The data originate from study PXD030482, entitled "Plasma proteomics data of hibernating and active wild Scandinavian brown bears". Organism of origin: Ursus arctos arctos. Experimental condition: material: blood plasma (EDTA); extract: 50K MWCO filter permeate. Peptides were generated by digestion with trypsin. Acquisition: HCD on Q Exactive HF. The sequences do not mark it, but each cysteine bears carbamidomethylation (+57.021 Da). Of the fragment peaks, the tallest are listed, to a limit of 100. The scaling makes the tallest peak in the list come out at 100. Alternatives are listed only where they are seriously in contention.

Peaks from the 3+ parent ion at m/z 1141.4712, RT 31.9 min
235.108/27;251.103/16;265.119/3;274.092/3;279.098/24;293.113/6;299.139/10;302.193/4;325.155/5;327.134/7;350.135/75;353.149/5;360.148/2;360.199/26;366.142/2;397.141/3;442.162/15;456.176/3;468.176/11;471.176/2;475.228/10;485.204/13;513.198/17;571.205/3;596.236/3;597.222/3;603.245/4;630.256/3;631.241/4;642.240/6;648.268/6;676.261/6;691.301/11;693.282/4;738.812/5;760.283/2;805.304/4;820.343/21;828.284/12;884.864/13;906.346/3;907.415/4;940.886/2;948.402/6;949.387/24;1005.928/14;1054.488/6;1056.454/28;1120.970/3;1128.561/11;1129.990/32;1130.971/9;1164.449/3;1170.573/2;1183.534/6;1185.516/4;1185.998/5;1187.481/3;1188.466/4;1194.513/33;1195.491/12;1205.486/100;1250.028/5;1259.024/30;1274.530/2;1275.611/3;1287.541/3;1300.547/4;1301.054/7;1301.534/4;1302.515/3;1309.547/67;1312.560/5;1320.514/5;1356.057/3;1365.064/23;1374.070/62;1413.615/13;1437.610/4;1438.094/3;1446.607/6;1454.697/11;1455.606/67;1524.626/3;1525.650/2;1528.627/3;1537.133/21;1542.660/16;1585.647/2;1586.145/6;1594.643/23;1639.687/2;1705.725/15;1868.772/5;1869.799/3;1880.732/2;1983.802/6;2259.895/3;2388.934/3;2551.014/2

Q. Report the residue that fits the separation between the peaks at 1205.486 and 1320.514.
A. Here the gap is 115.028, a match for aspartate (D) with its residue mass of 115.027.

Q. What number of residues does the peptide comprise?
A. Residues: 28.

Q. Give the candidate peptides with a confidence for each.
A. AYDYYETEEFTIEEYRDPCGAESEDRNA
How sure: 99%

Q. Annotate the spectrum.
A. y11 1205.486 | b3 350.135 | y22^2 1309.547 | y24^2 1455.606 | y23^2 1374.070 | y20^2 1194.513 | y19^2 1129.990 | y21^2 1259.024 | y18^2 1056.454 | b2 235.108 | y3 360.199 | y16^2 949.387 | internal-YD 279.098 | y26^2 1594.643 | y23-H2O^2 1365.064 | y7 820.343 | y25^2 1537.133 | b4 513.198 | internal-YD-CO 251.103 | internal-YDY 442.162 | y17^2 1005.928 | a4 485.204 | y15^2 884.864 | y6 691.301 | y4 475.228 | internal-YY-CO 299.139 | internal-YY 327.134 | y22-NH3^2 1301.054 | y24-H2O^2 1446.607 | y26-NH3^2 1586.145 | b5 676.261 | a5 648.268 | internal-YE 293.113 | y9 948.402 | y21-H2O^2 1250.028 | y12 1320.514 | y13^2 738.812 | y20-NH3^2 1185.998 | y20-H2O^2 1185.516 | y11^2 603.245 | y11-NH3 1188.466 | b6 805.304 | y22-H2O^2 1300.547 | y25-NH3^2 1528.627 | internal-YYE 456.176 | internal-DYYE 571.205 | y19-H2O^2 1120.970 | y12-H2O 1302.515 | y11-H2O 1187.481 | internal-YE-CO 265.119 | b7 906.346 | b9 1164.449 | y26-H2O^2 1585.647 | y16-NH3 1880.732 | y14 1639.687 | b12 1525.650

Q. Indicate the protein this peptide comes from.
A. Pregnancy zone protein-like (LOC103669182, A0A8M1H324, Ursus maritimus), residues 1451 to 1478.

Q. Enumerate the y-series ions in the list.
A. y3, y4, y6, y7, y9, y11, y12, y13, y14, y15, y16, y17, y18, y19, y20, y21, y22, y23, y24, y25 and y26.